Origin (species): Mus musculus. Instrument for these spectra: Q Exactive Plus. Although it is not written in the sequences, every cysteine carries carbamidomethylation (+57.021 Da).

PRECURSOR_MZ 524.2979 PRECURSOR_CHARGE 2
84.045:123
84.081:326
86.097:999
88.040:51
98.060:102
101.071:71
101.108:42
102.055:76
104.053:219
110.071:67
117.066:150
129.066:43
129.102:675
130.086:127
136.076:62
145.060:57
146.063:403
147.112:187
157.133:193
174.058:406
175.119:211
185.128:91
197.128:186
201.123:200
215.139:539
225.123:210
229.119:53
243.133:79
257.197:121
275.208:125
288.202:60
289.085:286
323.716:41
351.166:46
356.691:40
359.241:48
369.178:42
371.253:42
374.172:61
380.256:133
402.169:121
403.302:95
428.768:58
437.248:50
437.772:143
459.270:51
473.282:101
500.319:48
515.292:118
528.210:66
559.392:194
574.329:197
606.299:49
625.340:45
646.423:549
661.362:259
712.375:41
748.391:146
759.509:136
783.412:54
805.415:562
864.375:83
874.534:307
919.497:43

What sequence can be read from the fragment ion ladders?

The precursor at m/z 524.2979 with charge 2+ has a neutral mass of 1046.581 Da.

y ions, from the C-terminus, starting at water plus a proton (19.018):
y1 147.112: +128.094 = K
y2 275.208: +128.096 = K
y3 403.302: +128.094 = K
y? 559.392: +156.090 = a gap that may be R, or G + V (this step gives no order)
y? 646.423: +87.031 = S
y? 759.509: +113.086 = L/I
y? 874.534: +115.025 = D
MH+ - last y ion: 173.05 = M with the terminal +42.01

b series, read from the N-terminus, starting from a proton (1.007):
b1 174.058: +173.051 = M with the terminal +42.01
b2 289.085: +115.027 = D
b3 402.169: +113.084 = L/I

That gives [+42.0106]-MDLS[gap 156.090]KKK; these steps do not settle the rest. L stands for leucine or isoleucine, which have the same mass.

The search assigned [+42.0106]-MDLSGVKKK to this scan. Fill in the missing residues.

Gap 156.090 -> GV (156.090)
Whole peptide: calculated 1046.579 Da, measured 1046.581.

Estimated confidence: very high, 99%
Assignments: 84.081 -> imm. K-NH3 | 86.097 -> imm. L/I | 88.040 -> imm. D | 101.108 -> imm. K | 104.053 -> imm. M | 117.066 -> internal SG-CO | 129.102 -> y1-H2O+ | 130.086 -> y1-NH3+ | 145.060 -> internal SG | 146.063 -> a1+ | 147.112 -> y1+ | 174.058 -> b1+ | 201.123 -> internal LS | 229.119 -> internal DL | 257.197 -> y2-H2O+ | 275.208 -> y2+ | 289.085 -> b2+ | 323.716 -> y6++ | 371.253 -> y7-H2O++ | 374.172 -> a3+ | 380.256 -> y7++ | 402.169 -> b3+ | 403.302 -> y3+ | 428.768 -> y8-H2O++ | 437.772 -> y8++ | 515.292 -> p-H2O++ | 528.210 -> b5-H2O+ | 559.392 -> y5+ | 646.423 -> y6+ | 759.509 -> y7+ | 874.534 -> y8+